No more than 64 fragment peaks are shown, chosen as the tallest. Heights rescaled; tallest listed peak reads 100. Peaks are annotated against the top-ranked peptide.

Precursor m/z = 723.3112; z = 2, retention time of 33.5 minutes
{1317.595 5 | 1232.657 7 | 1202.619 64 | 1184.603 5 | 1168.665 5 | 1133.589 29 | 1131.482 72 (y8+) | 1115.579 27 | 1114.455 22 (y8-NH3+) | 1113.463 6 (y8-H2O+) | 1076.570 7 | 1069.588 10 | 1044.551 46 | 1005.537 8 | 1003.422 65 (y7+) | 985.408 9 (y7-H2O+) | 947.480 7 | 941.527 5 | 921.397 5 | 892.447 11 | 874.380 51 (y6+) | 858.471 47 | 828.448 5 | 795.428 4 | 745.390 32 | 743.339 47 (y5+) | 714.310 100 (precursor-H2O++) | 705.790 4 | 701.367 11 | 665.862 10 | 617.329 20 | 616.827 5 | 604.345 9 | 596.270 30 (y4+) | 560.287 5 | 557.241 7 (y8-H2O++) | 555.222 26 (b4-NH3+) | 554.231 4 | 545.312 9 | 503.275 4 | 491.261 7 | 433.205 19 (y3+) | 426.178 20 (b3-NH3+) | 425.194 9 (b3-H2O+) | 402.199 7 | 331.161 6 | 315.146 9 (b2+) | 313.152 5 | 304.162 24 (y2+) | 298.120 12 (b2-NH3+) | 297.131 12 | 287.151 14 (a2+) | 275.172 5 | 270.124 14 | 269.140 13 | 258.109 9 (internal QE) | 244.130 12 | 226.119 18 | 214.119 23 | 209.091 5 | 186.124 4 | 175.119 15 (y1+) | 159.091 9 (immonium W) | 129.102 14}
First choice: QWQEMFYEER
Assignment confidence: 99%
Other contenders: none
Molecular formula: C65H88N16O20S
Theoretical neutral mass: 1444.6082 Da
Protein match: Acetolactate synthase (ilvB1, A0A0D8FW45)
Residues: 476-485
Protein's organism: Ferrimicrobium acidiphilum
Precursor neutral mass: 1444.608 Da
Probable second peptide in the scan: DKSAWLQALEER/2 at m/z 723.37, with 244.130 is b2+ | 331.161 is b3+ | 402.199 is b4+ | 617.329 is y5+ | 701.367 is b6+ | 745.390 is y6+ | 858.471 is y7+ | 1044.551 is y8+ | 1202.619 is y10+

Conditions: Species sampled: Ferrimicrobium acidiphilum DSM 19497. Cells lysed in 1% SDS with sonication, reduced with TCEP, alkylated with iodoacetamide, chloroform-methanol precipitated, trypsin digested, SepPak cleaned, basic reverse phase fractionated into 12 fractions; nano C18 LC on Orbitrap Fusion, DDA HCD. Recorded for this sample: strain: DSM 19497; material: cells. enzyme=trypsin. Mass spectrometer: Orbitrap Fusion. Fragmentation method: HCD.